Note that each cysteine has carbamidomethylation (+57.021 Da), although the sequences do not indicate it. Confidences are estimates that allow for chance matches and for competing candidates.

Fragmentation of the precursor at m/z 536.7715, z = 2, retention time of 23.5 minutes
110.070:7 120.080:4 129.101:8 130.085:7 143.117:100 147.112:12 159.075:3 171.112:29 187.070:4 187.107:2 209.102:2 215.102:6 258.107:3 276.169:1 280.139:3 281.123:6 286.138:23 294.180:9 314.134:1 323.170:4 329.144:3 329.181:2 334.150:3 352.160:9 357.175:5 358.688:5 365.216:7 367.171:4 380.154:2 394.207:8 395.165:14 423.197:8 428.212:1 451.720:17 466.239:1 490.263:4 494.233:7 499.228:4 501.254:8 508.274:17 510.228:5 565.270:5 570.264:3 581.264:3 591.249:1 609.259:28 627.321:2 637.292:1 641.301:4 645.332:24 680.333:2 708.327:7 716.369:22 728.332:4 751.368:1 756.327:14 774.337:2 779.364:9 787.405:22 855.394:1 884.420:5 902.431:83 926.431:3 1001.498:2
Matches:
1. AVDAAHE[Methyl]AFK: 90%
Mods: methylation on E7
Formula: C48H73N13O15
Theoretical neutral mass: 1071.5349 Da
Precursor error: -6.0 ppm
Explained intensity: 86%
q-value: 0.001
Source protein: Aldehyde dehydrogenase (Fjoh_2967, A5FFM7)
Observed mass: 1071.528 Da
Order not shown by the fragments: none
Matched peaks: Imm-H at 110.07, Imm-F at 120.08, y(1)-H2O at 129.10, y(1)-NH3 at 130.09, a(2) at 143.12, y(1) at 147.11, internal-DA-CO at 159.08, b(2) at 171.11, internal-DA at 187.07, internal-VD-CO at 187.11, internal-AH at 209.10, internal-VD at 215.10, internal-DAA at 258.11, y(2)-H2O at 276.17, internal-AAH at 280.14, internal-HE[Methyl] at 281.12, b(3) at 286.14, y(2) at 294.18, y(5)^2 at 323.17, a(4) at 329.18, internal-AHE[Methyl]-H2O at 334.15, internal-AHE[Methyl] at 352.16, b(4) at 357.18, y(6)^2 at 358.69, y(3) at 365.22, y(7)^2 at 394.21, internal-DAAH at 395.17, internal-AAHE[Methyl] at 423.20, b(5) at 428.21, y(8)^2 at 451.72, y(4)-H2O at 490.26, internal-HE[Methyl]AF at 499.23, y(9)^2 at 501.25, y(4) at 508.27, b(6) at 565.27, y(5)-H2O at 627.32, y(5) at 645.33, a(7) at 680.33, b(7) at 708.33, y(6) at 716.37, a(8) at 751.37, b(8) at 779.36, y(7) at 787.41, y(8)-H2O at 884.42, y(8) at 902.43, b(9) at 926.43, y(9) at 1001.50

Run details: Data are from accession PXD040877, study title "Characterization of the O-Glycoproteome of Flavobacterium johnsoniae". Sampled organism(s): Flavobacterium johnsoniae UW101. Sample details: strain: UW101; material: soluble fraction; extract: SDS-PAGE gel bands, trypsin digest. The enzyme used for digestion was trypsin. The measurements were made on Orbitrap Fusion Lumos.